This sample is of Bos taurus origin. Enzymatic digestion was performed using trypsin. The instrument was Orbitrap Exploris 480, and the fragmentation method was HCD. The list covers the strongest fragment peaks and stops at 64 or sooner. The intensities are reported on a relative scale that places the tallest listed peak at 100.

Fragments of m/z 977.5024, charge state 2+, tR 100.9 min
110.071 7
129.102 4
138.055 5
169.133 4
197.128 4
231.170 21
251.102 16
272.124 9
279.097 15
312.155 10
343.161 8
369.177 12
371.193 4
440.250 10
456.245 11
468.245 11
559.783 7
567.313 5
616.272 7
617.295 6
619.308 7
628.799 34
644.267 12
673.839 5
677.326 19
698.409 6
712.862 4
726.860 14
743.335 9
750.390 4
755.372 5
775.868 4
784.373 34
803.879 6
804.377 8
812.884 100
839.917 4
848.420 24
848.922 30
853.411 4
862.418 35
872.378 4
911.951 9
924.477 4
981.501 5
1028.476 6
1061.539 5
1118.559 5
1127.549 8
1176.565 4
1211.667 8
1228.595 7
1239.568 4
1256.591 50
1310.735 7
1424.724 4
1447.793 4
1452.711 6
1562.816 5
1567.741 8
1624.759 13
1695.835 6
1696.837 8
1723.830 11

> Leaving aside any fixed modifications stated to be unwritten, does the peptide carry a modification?
The answer is no.

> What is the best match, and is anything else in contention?
#1 DYIDHVERVEPVDGVVL (99%)

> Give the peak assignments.
110.071: immonium H | 169.133: PV-CO internal | 197.128: PV internal | 231.170: y2 | 251.102: a2 | 272.124: VDG internal | 279.097: b2 | 312.155: PVD internal | 369.177: PVDG internal | 371.193: VDGV internal | 468.245: PVDGV internal | 567.313: PVDGVV internal | 616.272: a5 | 628.799: b10^2 | 644.267: b5 | 677.326: b11^2 | 698.409: y7 | 726.860: b12^2 | 743.335: b6 | 784.373: b13^2 | 803.879: b14-H2O^2 | 804.377: b14-NH3^2 | 812.884: b14^2 | 853.411: b15-H2O^2 | 862.418: b15^2 | 872.378: b7 | 911.951: b16^2 | 1028.476: b8 | 1127.549: b9 | 1211.667: y11 | 1228.595: a10 | 1239.568: b10-NH3 | 1256.591: b10 | 1310.735: y12 | 1424.724: a12 | 1447.793: y13 | 1452.711: b12 | 1562.816: y14 | 1567.741: b13 | 1624.759: b14 | 1695.835: a15 | 1696.837: a15 iso1 | 1723.830: b15